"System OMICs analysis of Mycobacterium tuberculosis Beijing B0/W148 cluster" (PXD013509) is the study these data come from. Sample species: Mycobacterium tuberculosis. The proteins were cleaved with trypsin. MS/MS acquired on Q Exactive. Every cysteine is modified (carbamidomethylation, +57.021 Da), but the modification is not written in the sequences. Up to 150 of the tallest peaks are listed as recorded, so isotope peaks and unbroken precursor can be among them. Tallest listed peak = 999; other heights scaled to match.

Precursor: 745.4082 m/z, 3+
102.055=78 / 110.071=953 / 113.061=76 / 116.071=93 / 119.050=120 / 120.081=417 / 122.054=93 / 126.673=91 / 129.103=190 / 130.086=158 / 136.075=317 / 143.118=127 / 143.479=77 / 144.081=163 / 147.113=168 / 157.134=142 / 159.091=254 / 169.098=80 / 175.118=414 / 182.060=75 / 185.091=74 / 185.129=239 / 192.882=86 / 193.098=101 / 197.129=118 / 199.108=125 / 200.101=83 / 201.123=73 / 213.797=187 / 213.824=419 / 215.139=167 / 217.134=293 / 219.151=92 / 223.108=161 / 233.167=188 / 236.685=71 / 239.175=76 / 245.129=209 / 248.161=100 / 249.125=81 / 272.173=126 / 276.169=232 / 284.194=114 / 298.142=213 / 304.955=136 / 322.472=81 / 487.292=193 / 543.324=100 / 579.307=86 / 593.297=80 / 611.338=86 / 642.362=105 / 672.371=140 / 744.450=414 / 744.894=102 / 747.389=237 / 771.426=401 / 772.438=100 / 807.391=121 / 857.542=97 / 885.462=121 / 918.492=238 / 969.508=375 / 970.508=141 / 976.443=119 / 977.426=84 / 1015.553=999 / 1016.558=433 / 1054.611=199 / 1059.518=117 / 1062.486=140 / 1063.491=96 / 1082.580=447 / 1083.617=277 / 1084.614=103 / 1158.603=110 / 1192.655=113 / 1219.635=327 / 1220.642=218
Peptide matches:
1. LFAGPRPTELHPFVELTGPR, secure, 98%
Modified residues: none | Chemical formula: C104H160N28O27 | Calculated monoisotopic mass: 2233.2008 Da | Protein match: Dye-decolorizing peroxidase (dyp, I6Y4U9) | Protein positions: 71-90 | Organism: Mycobacterium tuberculosis | Neutral mass: 2233.203 Da | Stretches of unproven order: L1-R6, P7-E9, L16-G18
Ion assignments: imm. E 102.055, imm. H 110.071, imm. F 120.081, y1 175.118, a2 233.167, y2 272.173, y5 543.324, b6 642.362, y6 672.371, y7 771.426, y8 918.492, b9 969.508, b9 iso1 970.508, y9 1015.553, y9 iso1 1016.558, b10 1082.580, b11 1219.635, b11 iso1 1220.642